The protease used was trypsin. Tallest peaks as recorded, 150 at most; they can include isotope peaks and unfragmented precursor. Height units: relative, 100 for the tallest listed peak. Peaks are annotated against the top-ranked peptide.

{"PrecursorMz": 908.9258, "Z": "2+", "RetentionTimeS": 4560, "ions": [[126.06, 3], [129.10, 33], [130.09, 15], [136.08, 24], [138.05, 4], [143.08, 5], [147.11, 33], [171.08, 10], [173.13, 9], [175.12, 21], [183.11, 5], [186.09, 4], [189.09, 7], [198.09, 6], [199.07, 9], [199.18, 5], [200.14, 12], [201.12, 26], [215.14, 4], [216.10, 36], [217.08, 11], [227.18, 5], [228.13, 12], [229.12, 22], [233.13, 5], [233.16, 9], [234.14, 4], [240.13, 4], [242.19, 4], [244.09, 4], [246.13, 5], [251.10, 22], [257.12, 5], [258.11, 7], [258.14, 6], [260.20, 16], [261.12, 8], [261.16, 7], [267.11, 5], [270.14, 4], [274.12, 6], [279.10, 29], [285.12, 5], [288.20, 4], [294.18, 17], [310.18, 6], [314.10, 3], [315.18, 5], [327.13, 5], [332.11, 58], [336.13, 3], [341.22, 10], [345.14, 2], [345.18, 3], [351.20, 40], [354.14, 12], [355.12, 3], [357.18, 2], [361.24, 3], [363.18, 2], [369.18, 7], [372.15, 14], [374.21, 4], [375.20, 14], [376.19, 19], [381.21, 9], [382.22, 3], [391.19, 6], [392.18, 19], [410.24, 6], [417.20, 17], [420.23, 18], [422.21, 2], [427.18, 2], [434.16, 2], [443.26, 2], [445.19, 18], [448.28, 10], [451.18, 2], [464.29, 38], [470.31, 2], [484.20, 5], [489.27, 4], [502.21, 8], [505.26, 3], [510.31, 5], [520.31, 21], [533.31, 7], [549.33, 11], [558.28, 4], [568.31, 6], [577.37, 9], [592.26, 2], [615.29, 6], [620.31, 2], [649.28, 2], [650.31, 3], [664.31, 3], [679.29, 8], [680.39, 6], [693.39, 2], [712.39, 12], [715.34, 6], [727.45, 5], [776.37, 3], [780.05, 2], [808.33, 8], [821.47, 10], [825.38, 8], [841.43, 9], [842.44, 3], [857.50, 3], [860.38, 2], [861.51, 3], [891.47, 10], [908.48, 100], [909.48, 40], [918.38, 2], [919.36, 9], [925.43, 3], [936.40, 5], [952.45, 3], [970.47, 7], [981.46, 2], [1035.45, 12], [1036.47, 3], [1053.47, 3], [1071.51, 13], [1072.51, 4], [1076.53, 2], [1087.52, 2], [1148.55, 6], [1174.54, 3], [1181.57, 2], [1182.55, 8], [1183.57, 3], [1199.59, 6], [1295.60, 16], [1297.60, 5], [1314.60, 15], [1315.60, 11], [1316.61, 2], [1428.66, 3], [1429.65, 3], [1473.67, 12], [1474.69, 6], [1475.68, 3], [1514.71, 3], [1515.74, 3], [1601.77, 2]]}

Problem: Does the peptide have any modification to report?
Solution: Modifications to report: none.

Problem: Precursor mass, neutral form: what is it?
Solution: 1815.837 Da. Working: subtract the proton mass 1.00728 from the m/z, then multiply by 2.

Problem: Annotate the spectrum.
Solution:
147.11: y1
260.20: y2
361.24: y3
448.28: y4
549.33: y5
712.39: y6
841.43: y7
970.47: y8
1071.51: y9
1199.59: y10
1314.60: y11
1514.71: y13
1601.77: y14
216.10: b2
129.10: y1-H2O
130.09: y1-NH3
242.19: y2-H2O
1181.57: y10-H2O
1182.55: y10-NH3
649.28: y11-NH3 2+
198.09: b2-H2O
199.07: b2-NH3
285.12: b3-H2O
372.15: b4-H2O
327.13: internal DQT-H2O
345.14: internal DQT
357.18: internal IDQ
136.08: imm Y
1072.51: y9 isotope
1315.60: y11 isotope

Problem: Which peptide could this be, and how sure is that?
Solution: NTSSIDQTEEYTSTLK
Match confidence: 0.99
Alternatives: none

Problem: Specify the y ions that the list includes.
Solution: y1, y2, y3, y4, y5, y6, y7, y8, y9, y10, y11, y13 and y14.

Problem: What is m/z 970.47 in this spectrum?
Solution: The m/z 970.47 peak is y8, meaning the last 8 residues (EEYTSTLK), charge 1+.

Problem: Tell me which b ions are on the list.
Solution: b2.